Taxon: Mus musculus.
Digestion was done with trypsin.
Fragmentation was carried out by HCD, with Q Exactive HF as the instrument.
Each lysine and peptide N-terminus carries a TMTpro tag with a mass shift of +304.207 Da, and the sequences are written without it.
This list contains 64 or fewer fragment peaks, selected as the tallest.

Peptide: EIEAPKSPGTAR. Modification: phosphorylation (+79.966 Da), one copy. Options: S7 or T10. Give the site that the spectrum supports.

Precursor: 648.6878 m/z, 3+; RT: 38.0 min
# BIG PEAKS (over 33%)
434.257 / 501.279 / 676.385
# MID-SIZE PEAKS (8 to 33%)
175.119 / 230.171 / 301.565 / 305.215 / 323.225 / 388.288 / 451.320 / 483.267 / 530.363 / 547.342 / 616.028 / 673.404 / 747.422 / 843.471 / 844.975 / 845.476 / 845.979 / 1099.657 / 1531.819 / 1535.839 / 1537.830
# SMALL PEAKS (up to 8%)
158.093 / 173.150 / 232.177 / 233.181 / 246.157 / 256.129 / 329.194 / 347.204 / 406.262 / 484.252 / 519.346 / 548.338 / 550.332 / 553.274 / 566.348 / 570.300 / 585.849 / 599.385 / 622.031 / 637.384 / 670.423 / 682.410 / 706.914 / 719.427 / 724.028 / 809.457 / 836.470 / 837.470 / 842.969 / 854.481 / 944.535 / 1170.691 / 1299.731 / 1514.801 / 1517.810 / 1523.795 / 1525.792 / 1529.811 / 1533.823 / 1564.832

S7 fits y3 at 347.204 and y5 at 501.279; the alternative, T10, fails to. Assigned site S7: EIEAPKS(ph)PGTAR.

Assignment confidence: firm, 99%
Peaks accounted for: y1-17 (158.093), y1 (175.119), y2 (246.157), internal PGT (256.129), whole tag (305.215), y3-18 (329.194), y3 (347.204), a1 (406.262), b1 (434.257), y5-18 (483.267), y5-17 (484.252), y5 (501.279), a2 (519.346), internal PK (530.363), b2 (547.342), y8-98^2+ (550.332), y6-98 (570.300), y9-98^2+ (585.849), p-98^3+ (616.028), b7-98^2+ (673.404), b3 (676.385), y11-98^2+ (706.914), a4 (719.427), b4 (747.422), y8-98 (1099.657), y9-98 (1170.691), y10-98 (1299.731), b8-17 (1523.795)